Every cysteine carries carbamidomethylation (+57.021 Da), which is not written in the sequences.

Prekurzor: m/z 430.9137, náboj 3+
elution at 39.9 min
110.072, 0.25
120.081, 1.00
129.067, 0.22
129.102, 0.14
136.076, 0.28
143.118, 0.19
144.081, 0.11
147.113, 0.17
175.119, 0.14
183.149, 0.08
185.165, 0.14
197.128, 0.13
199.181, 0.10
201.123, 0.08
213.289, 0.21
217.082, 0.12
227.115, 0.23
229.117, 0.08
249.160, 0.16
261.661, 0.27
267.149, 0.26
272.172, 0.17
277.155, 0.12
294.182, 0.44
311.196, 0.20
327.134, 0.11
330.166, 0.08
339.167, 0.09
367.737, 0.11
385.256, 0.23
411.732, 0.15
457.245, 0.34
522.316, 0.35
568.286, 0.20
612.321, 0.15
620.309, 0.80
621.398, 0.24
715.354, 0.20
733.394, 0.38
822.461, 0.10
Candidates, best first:
- QLNLPLNVHSR, probability 90%
Theoretical neutral mass: 1289.7204 Da
Matched intensity: 10%
Backbone bonds with an ion: 3 of 10
Species: Danio rerio
Neutral mass: 1289.719 Da
Residues whose order the peaks leave open: Q1-L4, P5-L6, N7-S10
Marked peaks: immonium H = 110.072, y5 = 612.321, y7^2 = 411.732, y1 = 175.119, y7 = 822.461, b3-17 = 339.167

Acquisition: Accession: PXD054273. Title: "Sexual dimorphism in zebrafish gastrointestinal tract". The material is from Danio rerio. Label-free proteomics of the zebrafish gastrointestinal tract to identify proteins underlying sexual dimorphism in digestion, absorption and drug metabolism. The sample: material: gastrointestinal tract. The protease used was trypsin. Instrument: Q Exactive HF, HCD.